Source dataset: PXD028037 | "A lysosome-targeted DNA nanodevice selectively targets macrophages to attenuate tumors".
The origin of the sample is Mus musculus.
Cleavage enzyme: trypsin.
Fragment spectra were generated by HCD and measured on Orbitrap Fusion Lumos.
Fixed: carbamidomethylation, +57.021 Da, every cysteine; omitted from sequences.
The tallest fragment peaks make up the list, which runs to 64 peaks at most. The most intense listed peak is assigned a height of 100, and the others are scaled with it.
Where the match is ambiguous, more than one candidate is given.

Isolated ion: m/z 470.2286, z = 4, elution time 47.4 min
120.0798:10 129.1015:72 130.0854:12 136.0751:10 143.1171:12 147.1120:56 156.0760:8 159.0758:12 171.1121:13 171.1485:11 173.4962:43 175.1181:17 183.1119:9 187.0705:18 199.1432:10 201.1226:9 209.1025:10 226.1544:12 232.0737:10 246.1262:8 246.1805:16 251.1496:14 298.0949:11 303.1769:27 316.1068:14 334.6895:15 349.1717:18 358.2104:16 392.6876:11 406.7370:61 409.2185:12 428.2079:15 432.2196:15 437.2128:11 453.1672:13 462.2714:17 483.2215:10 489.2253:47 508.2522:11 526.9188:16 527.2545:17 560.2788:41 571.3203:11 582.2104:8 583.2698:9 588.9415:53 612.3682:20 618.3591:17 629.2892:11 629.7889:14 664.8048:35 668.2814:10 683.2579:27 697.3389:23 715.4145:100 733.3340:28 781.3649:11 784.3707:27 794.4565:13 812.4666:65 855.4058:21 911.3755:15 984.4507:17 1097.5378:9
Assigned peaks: 588.9415 y15+++, 489.2253 y12+++, 560.2788 y4, 664.8048 y11++, 733.3340 y12++, 303.1769 y2, 784.3707 y6, 697.3389 y5, 855.4058 y7, 349.1717 y5++, 175.1181 y1, 984.4507 y8, 527.2545 y13+++ isotope, 526.9188 y13+++, 432.2196 y3, 428.2079 y7++, 629.7889 y10++ isotope, 171.1121 b2, 143.1171 a2, 629.2892 y10++, 392.6876 y6++, 437.2128 internal GELH, 781.3649 b7, 1097.5378 y9
Best candidate: IGELHACIEASHQEQR, probability 99%
Monoisotopic mass: 1876.8850 Da
Precursor error: +0.2 ppm
From protein: Nuclear mitotic apparatus protein 1 (Numa1, E9Q7G0)
Species: Mus musculus
Precursor neutral mass: 1876.885 Da
Residues the ladder does not order: none
Probable second peptide in the scan: KAVVVDITEHCH/3 at m/z 469.91, with 156.0760 y1, 316.1068 y2, 453.1672 y3, 582.2104 y4, 612.3682 b6, 683.2579 y5